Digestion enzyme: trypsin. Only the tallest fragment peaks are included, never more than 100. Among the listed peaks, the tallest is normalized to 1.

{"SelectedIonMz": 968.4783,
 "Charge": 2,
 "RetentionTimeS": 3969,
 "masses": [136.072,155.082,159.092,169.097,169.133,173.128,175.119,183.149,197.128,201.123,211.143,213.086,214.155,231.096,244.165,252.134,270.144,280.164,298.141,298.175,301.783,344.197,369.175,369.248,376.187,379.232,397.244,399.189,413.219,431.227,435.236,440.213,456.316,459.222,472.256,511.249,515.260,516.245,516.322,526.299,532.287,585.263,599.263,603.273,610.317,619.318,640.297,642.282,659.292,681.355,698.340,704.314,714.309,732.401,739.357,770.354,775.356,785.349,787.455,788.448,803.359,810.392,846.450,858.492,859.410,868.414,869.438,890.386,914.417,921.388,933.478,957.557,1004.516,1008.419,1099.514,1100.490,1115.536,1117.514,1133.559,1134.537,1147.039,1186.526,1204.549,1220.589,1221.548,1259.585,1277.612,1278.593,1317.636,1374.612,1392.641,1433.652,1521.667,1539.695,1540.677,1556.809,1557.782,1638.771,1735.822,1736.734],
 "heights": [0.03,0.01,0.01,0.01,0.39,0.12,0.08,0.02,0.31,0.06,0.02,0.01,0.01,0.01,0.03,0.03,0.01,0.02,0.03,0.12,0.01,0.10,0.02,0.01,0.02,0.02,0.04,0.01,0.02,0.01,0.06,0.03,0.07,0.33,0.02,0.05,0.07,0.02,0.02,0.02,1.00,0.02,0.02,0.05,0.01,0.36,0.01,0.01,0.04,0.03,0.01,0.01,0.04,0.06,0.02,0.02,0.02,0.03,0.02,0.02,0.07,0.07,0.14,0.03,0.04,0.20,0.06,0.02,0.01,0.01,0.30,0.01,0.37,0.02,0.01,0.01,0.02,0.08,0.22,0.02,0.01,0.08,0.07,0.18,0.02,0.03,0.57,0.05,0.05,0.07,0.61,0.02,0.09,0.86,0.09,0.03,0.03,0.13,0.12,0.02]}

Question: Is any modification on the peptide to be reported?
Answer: Modifications to report: none.

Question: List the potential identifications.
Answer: SLPVFDGSEASNLSPPYR - 99%

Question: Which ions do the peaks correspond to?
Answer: 532.287 = y4, 1539.695 = y14, 1392.641 = y13, 1277.612 = y12, 169.133 = PV-CO internal, 1004.516 = y9, 619.318 = y5, 459.222 = PVFD internal, 197.128 = PV internal, 933.478 = y8, 1133.559 = y10, 868.414 = y16++, 1220.589 = y11, 846.450 = y7, 1638.771 = y15, 1735.822 = y16, 298.175 = b3, 173.128 = a2, 344.197 = PVF internal, 175.119 = y1, 1186.526 = b12-H2O, 1204.549 = b12, 515.260 = y4-NH3, 1374.612 = y13-H2O, 201.123 = b2, 732.401 = y6, 435.236 = y3, 603.273 = PVFDGS internal, 1317.636 = b13, 859.410 = y16-H2O++, 397.244 = b4, 1259.585 = y12-H2O, 770.354 = y14++, 183.149 = LP-CO internal, 280.164 = b3-H2O, 516.245 = PVFDG internal, 211.143 = LP internal, 526.299 = b5-H2O, 379.232 = b4-H2O, 1115.536 = y10-H2O, 698.340 = b7-H2O, 369.248 = a4, 914.417 = b9-H2O

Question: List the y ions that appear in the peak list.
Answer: y1, y3, y4, y5, y6, y7, y8, y9, y10, y11, y12, y13, y14, y15 and y16.

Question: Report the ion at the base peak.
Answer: m/z 532.287 = y4; the last 4 residues (PPYR), charge 1+.

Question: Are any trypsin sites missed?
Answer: No.